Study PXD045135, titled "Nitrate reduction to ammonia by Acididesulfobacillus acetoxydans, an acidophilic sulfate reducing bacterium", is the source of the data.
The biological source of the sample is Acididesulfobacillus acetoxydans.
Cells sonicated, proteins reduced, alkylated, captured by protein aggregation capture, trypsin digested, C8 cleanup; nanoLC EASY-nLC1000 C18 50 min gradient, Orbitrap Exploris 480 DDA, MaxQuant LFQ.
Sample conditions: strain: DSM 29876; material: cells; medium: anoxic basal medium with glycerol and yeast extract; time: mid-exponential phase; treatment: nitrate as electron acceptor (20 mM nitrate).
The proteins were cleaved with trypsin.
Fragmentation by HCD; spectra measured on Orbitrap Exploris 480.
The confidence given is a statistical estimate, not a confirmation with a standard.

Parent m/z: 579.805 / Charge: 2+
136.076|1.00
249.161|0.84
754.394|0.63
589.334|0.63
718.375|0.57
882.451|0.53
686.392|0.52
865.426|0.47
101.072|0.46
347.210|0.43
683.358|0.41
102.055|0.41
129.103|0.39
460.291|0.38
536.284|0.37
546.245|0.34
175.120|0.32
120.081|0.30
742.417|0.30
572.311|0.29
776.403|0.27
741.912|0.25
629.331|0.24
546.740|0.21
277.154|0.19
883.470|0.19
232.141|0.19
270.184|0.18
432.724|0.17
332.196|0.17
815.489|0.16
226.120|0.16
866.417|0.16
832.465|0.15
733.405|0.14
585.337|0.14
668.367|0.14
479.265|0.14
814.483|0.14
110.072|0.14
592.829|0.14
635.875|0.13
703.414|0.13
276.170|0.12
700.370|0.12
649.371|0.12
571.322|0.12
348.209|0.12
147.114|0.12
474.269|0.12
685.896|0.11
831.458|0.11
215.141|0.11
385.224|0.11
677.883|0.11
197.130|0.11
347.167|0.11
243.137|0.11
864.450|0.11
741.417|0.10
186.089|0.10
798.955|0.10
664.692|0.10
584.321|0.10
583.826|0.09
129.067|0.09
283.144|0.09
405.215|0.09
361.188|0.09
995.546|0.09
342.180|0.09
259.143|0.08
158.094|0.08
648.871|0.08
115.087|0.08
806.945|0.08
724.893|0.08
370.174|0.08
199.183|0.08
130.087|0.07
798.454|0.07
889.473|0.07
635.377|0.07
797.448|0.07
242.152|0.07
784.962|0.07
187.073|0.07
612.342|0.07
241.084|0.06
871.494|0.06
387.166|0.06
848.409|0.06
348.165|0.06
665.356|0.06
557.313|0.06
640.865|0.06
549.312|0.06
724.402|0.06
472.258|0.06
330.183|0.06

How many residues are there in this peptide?
The peptide is 10 residues long.

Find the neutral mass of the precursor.
Mass (neutral) 1157.595 Da, computed as (m/z − 1.00728) × 2.

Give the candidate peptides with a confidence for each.
YLQAFGFGQK (prob. 99%)

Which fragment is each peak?
Imm-Q	101.072
Imm-F	120.081
y1-H2O	129.103
y1-NH3	130.087
Imm-Y	136.076
y1	147.114
a2	249.161
b2-H2O	259.143
b2	277.154
y3	332.196
y6++	342.180
b3	405.215
y4	479.265
y5	536.284
y6	683.358
y7	754.394
y8-NH3	865.426
b8-H2O	866.417
y8	882.451
y9	995.546
Likely interfering peptide: RLDSLTKPQGSLGQLEEIATR [z=4] - y1 175.120, y2 276.170, b3 385.224, y4 460.291, b4 472.258, b5 585.337, y5 589.334, b6 686.392, y6 718.375, b7 814.483, y7 831.458